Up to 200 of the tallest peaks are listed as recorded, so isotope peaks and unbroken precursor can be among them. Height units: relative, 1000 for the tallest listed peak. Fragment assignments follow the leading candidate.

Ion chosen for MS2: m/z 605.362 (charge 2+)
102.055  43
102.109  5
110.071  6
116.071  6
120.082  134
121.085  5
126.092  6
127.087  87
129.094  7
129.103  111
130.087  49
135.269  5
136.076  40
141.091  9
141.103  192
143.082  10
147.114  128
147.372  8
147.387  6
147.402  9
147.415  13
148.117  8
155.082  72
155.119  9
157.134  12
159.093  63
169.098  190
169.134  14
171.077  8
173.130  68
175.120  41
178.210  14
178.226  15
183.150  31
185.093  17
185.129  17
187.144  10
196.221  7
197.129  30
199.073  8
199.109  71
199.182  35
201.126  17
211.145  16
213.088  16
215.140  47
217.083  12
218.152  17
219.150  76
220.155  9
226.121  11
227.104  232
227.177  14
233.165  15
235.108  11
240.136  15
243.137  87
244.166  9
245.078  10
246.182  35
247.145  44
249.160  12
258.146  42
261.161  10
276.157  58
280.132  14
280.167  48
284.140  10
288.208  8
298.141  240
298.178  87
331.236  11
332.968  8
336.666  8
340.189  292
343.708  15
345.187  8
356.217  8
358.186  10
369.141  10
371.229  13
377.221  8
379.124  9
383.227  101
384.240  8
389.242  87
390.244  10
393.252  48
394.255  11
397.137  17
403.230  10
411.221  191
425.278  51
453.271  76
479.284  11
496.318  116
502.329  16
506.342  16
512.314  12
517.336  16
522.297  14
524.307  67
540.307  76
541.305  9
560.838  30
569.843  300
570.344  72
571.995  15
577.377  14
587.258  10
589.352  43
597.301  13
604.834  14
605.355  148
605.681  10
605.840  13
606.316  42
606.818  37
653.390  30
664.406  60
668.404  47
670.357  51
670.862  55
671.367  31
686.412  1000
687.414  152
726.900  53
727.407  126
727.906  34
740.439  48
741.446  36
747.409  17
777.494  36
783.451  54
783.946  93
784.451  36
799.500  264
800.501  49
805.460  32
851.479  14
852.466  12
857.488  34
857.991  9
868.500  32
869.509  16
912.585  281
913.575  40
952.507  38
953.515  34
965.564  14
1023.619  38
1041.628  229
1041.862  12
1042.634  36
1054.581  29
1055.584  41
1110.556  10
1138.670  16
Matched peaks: y1 = 147.114, y2 = 276.157, y3 = 389.242, y4 = 502.329, y5 = 589.352, y6 = 686.412, y6^2 = 343.708, y7 = 799.500, y8 = 912.585, y9 = 1041.628, y10 = 1138.670, y10^2 = 569.843, b2 = 169.098, b3 = 298.141, b4 = 411.221, b5 = 524.307, y1-H2O = 129.103, y1-NH3 = 130.087, y2-H2O = 258.146, y3-H2O = 371.229, y6-H2O = 668.404, y9-H2O = 1023.619, y9-H2O^2 = 512.314, y10-H2O^2 = 560.838, b3-H2O = 280.132, a2 = 141.103, a4 = 383.227, a5 = 496.318, precursor^2 = 605.355, internal SI-CO = 173.130, internal IP-CO = 183.150, internal PS = 185.093, internal PE-CO = 199.109, internal LI-CO = 199.182, internal SI = 201.126, internal IP = 211.145, internal EL-CO = 215.140, internal PE = 227.104, internal LI = 227.177, internal EL = 243.137, internal IPS-H2O = 280.167, internal IPS = 298.178, internal PEL = 340.189, internal ELI = 356.217, internal PELI = 453.271, internal PSILE = 540.307, imm(E) = 102.055, y3 M+1 = 390.244, internal PSILE M+1 = 541.305, y10^2 M+1 = 570.344, y6 M+1 = 687.414, y7 M+1 = 800.501, y8 M+1 = 913.575, y9 M+1 = 1042.634
Candidate peptides:
1) APELIPSILEK, 0.99
Mods: none | Formula: C56H96N12O17 | Monoisotopic mass: 1208.7016 Da | Explained intensity: 69% | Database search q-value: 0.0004 | Peptide ends: one end was not made by the enzyme

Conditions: The sample: run type: standard; material: synthetic tryptic peptide pool. Fragmentation: HCD; instrument: Orbitrap Fusion ETD. Source: synthetic peptides.